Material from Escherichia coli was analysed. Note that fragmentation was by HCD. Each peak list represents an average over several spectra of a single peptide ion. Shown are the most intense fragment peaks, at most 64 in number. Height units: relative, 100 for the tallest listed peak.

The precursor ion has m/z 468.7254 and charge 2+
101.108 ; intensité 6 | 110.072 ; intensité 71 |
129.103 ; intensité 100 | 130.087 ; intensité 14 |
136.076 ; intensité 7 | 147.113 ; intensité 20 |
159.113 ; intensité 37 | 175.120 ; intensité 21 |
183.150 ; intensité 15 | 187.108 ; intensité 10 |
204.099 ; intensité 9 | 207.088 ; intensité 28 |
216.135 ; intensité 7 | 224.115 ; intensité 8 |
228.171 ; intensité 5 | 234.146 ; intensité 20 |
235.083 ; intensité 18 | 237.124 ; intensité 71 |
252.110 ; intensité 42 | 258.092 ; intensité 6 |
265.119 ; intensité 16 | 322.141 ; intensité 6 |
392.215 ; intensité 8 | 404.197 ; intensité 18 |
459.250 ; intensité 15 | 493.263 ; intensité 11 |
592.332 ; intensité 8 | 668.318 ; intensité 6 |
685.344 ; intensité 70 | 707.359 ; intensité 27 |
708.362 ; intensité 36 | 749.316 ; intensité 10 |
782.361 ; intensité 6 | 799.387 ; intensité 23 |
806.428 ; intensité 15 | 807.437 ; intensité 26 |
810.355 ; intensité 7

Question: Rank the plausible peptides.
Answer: HNPEHFR (almost certain, 99%)

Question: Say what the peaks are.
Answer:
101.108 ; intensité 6 [none] | 110.072 ; intensité 71 [immonium H] |
129.103 ; intensité 100 [none] | 130.087 ; intensité 14 [none] |
136.076 ; intensité 7 [none] | 147.113 ; intensité 20 [none] |
159.113 ; intensité 37 [none] | 175.120 ; intensité 21 [y1] |
183.150 ; intensité 15 [none] | 187.108 ; intensité 10 [none] |
204.099 ; intensité 9 [none] | 207.088 ; intensité 28 [none] |
216.135 ; intensité 7 [none] | 224.115 ; intensité 8 [a2] |
228.171 ; intensité 5 [none] | 234.146 ; intensité 20 [none] |
235.083 ; intensité 18 [b2-NH3] | 237.124 ; intensité 71 [none] |
252.110 ; intensité 42 [b2] | 258.092 ; intensité 6 [none] |
265.119 ; intensité 16 [none] | 322.141 ; intensité 6 [none] |
392.215 ; intensité 8 [none] | 404.197 ; intensité 18 [none] |
459.250 ; intensité 15 [y3] | 493.263 ; intensité 11 [none] |
592.332 ; intensité 8 [none] | 668.318 ; intensité 6 [y5-NH3] |
685.344 ; intensité 70 [y5] | 707.359 ; intensité 27 [none] |
708.362 ; intensité 36 [none] | 749.316 ; intensité 10 [none] |
782.361 ; intensité 6 [y6-NH3] | 799.387 ; intensité 23 [y6] |
806.428 ; intensité 15 [none] | 807.437 ; intensité 26 [none] |
810.355 ; intensité 7 [none]

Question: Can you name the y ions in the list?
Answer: y1, y3, y5 and y6.

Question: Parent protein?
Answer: 1-deoxy-D-xylulose 5-phosphate reductoisomerase (dxr, P45568), residues 23 to 29.